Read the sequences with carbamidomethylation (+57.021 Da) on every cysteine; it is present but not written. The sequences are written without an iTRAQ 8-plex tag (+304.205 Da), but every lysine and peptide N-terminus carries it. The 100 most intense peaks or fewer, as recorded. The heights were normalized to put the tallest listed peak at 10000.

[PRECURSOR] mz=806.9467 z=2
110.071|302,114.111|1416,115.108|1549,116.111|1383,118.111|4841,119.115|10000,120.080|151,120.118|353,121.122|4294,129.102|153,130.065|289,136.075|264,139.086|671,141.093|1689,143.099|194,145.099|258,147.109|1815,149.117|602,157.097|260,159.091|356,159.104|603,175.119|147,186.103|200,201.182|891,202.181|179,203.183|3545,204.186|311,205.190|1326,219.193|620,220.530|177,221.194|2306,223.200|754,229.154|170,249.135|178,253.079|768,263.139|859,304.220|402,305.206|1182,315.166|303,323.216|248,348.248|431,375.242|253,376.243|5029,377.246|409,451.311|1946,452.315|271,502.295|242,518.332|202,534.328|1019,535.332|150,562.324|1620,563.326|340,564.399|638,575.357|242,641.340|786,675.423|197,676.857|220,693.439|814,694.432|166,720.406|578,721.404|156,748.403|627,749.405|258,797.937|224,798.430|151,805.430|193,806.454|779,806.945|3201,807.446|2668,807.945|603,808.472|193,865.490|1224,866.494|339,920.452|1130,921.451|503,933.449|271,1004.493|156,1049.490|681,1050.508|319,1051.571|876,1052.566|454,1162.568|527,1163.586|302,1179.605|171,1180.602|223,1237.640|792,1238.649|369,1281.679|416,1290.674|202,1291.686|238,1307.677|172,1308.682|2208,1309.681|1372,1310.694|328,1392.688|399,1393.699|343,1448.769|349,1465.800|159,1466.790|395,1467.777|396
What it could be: {"AWWGDELK": "98%"}
Formula: C62[13C]14H113N17[15N]2O19
Theoretical neutral mass: 1611.8871 Da
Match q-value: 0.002
Taxon: Penaeus vannamei
Observed mass: 1611.879 Da
Specificity: one end was not made by the enzyme
Order taken from the database: G4-D5
Annotated peaks: 119.12 -> reporter | 376.24 -> b1 | 118.11 -> reporter | 121.12 -> reporter | 806.95 -> prec++ | 807.45 -> prec++ isotope | 451.31 -> y1 | 562.32 -> b2 | 115.11 -> reporter | 114.11 -> reporter | 116.11 -> reporter | 865.49 -> y5 | 920.45 -> b5 | 534.33 -> a2 | 1051.57 -> y6 | 693.44 -> y3 | 1237.64 -> y7 | 1049.49 -> b6 | 564.40 -> y2 | 748.40 -> b3 | 807.95 -> prec++ 2nd isotope | 720.41 -> a3 | 1162.57 -> b7 | 921.45 -> b5 isotope | 1052.57 -> y6 isotope | 348.25 -> a1 | 377.25 -> b1 isotope | 1238.65 -> y7 isotope | 159.09 -> W immonium | 120.12 -> reporter | 563.33 -> b2 isotope | 866.49 -> y5 isotope | 452.32 -> y1 isotope | 749.41 -> b3 isotope | 797.94 -> prec-H2O++ | 675.42 -> y3-H2O | 721.40 -> a3 isotope | 535.33 -> a2 isotope

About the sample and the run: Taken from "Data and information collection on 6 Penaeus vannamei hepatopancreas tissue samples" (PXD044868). Material from Penaeus vannamei was analysed. Digest: trypsin. The instrument in this experiment was Q Exactive HF.